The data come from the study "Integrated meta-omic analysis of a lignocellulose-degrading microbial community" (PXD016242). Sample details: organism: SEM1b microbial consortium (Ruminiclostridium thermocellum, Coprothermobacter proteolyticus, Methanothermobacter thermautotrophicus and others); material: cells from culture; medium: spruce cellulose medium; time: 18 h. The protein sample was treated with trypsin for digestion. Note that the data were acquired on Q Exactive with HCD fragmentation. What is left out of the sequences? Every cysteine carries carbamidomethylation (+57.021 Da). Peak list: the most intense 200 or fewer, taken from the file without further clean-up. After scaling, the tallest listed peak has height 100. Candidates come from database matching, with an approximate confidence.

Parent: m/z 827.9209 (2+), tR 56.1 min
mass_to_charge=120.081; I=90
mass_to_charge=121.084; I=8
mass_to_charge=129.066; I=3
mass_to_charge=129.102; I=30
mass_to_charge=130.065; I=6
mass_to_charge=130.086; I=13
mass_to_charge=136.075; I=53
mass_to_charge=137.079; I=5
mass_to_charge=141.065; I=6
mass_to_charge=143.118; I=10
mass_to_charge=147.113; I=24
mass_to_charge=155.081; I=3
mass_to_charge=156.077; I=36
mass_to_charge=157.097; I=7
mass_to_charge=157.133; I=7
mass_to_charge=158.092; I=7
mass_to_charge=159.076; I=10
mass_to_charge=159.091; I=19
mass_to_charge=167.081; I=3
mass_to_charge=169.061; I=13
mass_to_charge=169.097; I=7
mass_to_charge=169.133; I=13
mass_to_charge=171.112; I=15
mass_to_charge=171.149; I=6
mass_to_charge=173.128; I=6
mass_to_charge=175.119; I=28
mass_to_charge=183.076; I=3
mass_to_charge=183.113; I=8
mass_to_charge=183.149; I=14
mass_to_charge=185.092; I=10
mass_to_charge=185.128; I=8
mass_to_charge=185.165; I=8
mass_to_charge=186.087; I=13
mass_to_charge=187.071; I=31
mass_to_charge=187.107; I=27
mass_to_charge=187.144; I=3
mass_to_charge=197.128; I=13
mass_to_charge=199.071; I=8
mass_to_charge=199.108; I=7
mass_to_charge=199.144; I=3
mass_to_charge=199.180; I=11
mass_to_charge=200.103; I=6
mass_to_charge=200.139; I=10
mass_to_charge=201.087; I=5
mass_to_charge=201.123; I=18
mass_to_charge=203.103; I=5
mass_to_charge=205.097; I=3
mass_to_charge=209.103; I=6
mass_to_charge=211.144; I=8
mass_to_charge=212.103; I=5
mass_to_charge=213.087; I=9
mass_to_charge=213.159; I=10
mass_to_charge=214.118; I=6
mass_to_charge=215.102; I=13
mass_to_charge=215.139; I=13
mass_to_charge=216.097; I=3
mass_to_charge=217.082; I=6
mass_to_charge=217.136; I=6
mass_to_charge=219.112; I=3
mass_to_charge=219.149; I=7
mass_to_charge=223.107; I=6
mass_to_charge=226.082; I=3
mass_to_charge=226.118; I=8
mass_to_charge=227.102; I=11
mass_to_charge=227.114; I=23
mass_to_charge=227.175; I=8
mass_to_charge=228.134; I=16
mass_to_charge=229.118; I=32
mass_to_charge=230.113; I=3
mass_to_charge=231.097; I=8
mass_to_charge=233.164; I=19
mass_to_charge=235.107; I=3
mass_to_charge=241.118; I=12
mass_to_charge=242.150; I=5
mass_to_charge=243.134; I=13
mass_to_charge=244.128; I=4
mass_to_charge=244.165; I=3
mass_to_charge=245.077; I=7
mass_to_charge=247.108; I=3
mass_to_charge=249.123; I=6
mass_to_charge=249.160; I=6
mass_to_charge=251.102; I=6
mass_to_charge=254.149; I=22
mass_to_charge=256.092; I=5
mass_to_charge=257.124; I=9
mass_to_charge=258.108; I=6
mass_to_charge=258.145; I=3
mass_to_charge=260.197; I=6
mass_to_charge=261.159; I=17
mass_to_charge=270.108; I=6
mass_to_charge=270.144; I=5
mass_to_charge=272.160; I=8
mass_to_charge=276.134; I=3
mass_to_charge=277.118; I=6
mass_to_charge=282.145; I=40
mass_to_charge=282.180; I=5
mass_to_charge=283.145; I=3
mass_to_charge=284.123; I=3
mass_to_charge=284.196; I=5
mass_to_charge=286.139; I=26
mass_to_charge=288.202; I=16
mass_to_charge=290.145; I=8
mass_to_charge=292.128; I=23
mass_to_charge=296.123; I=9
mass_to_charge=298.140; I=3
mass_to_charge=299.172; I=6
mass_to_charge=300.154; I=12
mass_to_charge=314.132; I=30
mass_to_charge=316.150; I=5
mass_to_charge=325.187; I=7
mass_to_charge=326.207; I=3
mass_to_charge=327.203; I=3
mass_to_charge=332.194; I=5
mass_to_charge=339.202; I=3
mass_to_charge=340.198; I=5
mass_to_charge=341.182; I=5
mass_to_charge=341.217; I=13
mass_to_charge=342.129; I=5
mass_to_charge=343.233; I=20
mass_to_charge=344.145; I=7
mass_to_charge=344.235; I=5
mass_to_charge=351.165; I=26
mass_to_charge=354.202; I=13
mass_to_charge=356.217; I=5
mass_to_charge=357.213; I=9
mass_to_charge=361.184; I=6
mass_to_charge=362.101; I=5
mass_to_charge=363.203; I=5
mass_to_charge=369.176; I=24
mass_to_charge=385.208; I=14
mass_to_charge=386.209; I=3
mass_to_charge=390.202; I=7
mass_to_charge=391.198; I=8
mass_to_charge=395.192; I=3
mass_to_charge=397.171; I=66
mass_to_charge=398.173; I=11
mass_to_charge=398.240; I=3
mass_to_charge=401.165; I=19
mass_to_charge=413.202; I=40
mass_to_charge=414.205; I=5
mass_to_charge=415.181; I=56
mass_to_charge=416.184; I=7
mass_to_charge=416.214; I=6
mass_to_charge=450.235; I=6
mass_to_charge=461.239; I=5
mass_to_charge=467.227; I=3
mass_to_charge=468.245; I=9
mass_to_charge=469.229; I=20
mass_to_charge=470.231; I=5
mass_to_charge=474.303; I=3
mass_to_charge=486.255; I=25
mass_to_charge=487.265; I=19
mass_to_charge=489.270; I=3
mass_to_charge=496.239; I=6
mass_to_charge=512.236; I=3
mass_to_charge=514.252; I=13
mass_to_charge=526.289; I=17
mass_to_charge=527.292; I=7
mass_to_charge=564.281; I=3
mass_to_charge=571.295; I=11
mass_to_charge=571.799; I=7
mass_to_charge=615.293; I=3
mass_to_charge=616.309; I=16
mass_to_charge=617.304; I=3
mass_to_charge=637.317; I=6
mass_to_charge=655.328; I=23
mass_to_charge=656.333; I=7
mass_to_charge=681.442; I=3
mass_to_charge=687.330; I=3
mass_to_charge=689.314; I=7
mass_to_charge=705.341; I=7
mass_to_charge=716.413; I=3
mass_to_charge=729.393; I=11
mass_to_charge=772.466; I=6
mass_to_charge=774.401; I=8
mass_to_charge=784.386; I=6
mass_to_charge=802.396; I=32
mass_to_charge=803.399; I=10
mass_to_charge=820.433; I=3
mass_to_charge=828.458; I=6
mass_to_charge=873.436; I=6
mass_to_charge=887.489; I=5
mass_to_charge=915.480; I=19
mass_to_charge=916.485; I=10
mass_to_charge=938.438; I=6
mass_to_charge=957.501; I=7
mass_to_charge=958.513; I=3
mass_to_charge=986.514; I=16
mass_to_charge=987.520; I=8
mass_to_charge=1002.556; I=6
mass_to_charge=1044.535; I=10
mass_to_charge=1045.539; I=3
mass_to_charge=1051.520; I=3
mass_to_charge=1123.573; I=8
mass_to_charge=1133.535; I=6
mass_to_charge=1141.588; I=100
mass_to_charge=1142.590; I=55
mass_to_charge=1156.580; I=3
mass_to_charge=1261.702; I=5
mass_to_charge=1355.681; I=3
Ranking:
1. EGLDVPSEVIEFIAH [very high, 99%]
Modifications: none
Mass error: +1.4 ppm
Matched intensity: 41%
Organism: Coprothermobacter proteolyticus
Precursor neutral mass: 1653.827 Da
Residues the ladder does not order: E1-G2, E8-V9
Labelled peaks: y1 (156.08), y2 (227.11), y3 (340.20), y4 (487.27), y5 (616.31), y6 (729.39), y8 (957.50), y9 (1044.54), y10 (1141.59), y10^2 (571.30), y12 (1355.68), b2 (187.07), b3 (300.15), b4 (415.18), b5 (514.25), y2-H2O (209.10), y10-H2O (1123.57), b2-H2O (169.06), b3-H2O (282.15), b4-H2O (397.17), b5-H2O (496.24), a2 (159.08), a3 (272.16), a5 (486.26), int. GLD (286.14), int. PSE-H2O (296.12), int. SEV-H2O (298.14), int. PSE (314.13), int. SEV (316.15), int. FIA (332.19), int. GLDV (385.21), int. IEF (390.20), int. VPSE (413.20), int. EFIA (461.24), int. VIEF (489.27), int. PSEVI (526.29), int. PSEVIE (655.33), immonium F (120.08), immonium F iso1 (121.08), b3-H2O iso1 (283.15), int. GLDV iso1 (386.21), b4-H2O iso1 (398.17), int. VPSE iso1 (414.21), b4 iso1 (416.18), int. PSEVI iso1 (527.29), y10^2 iso1 (571.80), int. PSEVIE iso1 (656.33), y8 iso1 (958.51), y9 iso1 (1045.54), y10 iso1 (1142.59)